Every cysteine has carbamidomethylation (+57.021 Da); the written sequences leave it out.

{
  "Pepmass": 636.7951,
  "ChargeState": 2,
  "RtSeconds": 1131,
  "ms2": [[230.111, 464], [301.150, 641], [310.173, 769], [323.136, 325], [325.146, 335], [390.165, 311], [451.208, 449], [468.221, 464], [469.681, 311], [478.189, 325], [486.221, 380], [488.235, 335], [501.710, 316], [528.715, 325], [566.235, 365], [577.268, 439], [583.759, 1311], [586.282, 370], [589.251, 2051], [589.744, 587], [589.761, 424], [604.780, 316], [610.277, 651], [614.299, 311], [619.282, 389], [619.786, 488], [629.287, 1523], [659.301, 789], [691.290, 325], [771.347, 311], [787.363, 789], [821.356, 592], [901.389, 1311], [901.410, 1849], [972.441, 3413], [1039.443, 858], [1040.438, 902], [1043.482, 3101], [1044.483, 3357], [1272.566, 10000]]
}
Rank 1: TQAANQSFDYK
Certainty: confident
Also possible: none found
Intensity explained: 40% | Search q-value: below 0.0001 | Protein: Regulator of cell morphogenesis and NO signaling (SAMN05444388_11232, A0A1M6ZMF3) | Residues: 61-71 | Taxon: Flavobacterium johnsoniae | Order not fixed by the main ion series: S7-D9, Y10-K11
Peak labels: b2 at 230.111, b3 at 301.150, y2 at 310.173, y7++ at 451.208, b5-H2O at 468.221, y10-H2O++ at 577.268, y10++ at 586.282, b6 at 614.299, y5 at 659.301, y6 at 787.363, y7 at 901.410, y8 at 972.441, y9 at 1043.482, y9 isotope at 1044.483

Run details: Species of origin: Flavobacterium johnsoniae. The sample: medium: CYE medium. Protease used: trypsin. Spectra were acquired on timsTOF Pro.